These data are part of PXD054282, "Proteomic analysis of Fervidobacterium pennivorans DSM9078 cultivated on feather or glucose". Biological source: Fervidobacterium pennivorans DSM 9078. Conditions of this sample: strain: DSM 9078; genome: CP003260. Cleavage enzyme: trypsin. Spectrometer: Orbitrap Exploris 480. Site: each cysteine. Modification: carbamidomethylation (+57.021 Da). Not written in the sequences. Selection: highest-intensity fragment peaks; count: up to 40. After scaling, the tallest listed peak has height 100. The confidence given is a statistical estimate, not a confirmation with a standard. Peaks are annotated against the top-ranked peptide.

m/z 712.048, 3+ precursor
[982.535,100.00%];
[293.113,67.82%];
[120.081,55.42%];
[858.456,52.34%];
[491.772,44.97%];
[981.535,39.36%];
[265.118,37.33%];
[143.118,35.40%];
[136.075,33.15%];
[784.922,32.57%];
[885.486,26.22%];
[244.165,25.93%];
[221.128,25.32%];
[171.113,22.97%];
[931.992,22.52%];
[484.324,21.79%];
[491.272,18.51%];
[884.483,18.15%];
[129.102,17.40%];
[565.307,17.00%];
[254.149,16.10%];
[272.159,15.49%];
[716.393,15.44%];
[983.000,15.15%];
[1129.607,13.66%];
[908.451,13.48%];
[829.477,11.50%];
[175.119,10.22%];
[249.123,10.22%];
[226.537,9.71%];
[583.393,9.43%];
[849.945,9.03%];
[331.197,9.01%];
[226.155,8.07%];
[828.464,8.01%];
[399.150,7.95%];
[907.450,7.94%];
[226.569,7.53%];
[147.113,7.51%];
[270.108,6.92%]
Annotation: 120.081 = immonium F; 858.456 = y16^2+; 143.118 = a2; 784.922 = y15^2+; 244.165 = y2; 221.128 = internal TF-CO; 171.113 = b2; 931.992 = y17^2+; 129.102 = y1-H2O; 254.149 = b3-H2O; 272.159 = b3; 716.393 = y7; 829.477 = y8; 249.123 = internal TF; 849.945 = y16-NH3^2+; 331.197 = y3; 226.155 = y2-H2O; 147.113 = y1
Proposed sequence: GLTFFSERPGNVLTAVNSPK, probability 90%
Explained intensity: 42% | Bonds covered: 9 of 19 | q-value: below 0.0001 | Protein: Serine-pyruvate aminotransferase/archaeal aspartate aminotransferase (Ferpe_0342, H9UAE0) | Taxon: Fervidobacterium pennivorans | Neutral mass: 2133.122 Da | Cleavage: one end was not made by the enzyme